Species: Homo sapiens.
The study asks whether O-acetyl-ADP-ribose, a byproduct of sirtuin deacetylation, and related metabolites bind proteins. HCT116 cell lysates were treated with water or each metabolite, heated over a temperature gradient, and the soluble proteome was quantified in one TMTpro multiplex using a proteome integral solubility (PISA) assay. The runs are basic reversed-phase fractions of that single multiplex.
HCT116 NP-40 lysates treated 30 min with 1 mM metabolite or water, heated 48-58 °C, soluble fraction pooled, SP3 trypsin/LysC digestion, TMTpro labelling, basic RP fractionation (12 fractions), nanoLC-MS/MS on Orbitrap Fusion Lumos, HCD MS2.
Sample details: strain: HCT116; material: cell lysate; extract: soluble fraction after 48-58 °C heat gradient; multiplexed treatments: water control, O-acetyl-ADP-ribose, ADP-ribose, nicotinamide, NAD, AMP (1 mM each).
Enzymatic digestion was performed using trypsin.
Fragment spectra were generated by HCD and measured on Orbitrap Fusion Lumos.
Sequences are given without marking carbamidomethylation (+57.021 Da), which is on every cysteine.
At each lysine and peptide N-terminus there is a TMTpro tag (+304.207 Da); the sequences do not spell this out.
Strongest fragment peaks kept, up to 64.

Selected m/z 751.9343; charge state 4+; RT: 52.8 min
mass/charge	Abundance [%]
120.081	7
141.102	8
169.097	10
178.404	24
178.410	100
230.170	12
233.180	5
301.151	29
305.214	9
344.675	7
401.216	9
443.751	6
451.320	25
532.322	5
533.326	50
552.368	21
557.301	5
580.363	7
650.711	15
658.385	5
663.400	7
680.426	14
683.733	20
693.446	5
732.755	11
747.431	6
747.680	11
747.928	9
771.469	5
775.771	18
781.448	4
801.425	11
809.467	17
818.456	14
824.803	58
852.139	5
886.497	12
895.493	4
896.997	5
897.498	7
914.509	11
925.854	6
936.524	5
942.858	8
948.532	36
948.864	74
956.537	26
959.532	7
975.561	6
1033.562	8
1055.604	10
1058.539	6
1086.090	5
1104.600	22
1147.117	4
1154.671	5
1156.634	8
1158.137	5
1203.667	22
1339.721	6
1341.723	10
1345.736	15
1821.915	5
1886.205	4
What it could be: {"LDEREAGITEKVVFEQTK": "99%"}
Modified residues: only the fixed ones; Elemental formula: C115[13C]21H225N27[15N]6O41; Calculated mass: 3003.7062 Da; Precursor error: +0.6 ppm; Explained intensity: 39%; Bond coverage: 8 of 17; From protein: Triosephosphate isomerase (TPI1, P60174); Protein positions: 132-149; Species: Homo sapiens
Peak assignments: 120.081 immonium F; 305.214 whole tag; 451.320 y1; 533.326 b2; 552.368 y2; 650.711 b12+++; 663.400 y3-NH3; 680.426 y3; 683.733 b13+++; 732.755 b14+++; 747.431 p-H2O++++; 747.680 p-NH3++++; 747.928 p-NH3++++ 13C; 775.771 b15+++; 809.467 y4; 824.803 y16+++; 852.139 b17+++; 956.537 y5; 975.561 b12++; 1055.604 y6; 1058.539 b7-NH3; 1154.671 y7